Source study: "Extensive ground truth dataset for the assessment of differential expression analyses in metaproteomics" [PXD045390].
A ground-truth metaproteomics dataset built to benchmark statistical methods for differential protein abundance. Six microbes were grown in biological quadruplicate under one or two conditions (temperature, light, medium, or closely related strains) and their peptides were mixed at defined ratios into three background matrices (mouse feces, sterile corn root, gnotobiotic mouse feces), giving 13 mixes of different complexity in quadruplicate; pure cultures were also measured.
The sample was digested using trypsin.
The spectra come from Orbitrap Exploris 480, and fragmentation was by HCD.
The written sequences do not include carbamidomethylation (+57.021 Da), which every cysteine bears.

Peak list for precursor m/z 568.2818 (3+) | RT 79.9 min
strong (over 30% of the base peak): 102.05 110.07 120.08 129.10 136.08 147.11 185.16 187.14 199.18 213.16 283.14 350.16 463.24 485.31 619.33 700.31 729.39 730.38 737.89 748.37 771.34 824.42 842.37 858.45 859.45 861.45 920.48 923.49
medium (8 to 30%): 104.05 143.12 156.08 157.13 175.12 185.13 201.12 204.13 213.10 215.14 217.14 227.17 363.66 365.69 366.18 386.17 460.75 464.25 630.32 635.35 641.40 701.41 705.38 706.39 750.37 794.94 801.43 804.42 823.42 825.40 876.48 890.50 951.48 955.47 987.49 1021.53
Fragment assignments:
* 136.08 = Y immonium
* 842.37 = b8
* 771.34 = b7
* 619.33 = y6
* 748.37 = y7
* 102.05 = E immonium
* 861.45 = y8
* 110.07 = H immonium
* 350.16 = y3
* 700.31 = b6
* 463.24 = y4
* 213.10 = y2
* 201.12 = a2
* 386.17 = b7^2
* 955.47 = b9
* 365.69 = y7-H2O^2
* 366.18 = b3
* 156.08 = y1
Rank 1: DIHGYNAALEGVLHGH - near certain
Modified residues: none
Formula: C75H111N23O23
Calculated monoisotopic mass: 1701.8223 Da
Precursor mass error: +0.7 ppm
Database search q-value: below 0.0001
Stretches of unproven order: D1-H3, G4-N6, G11-V12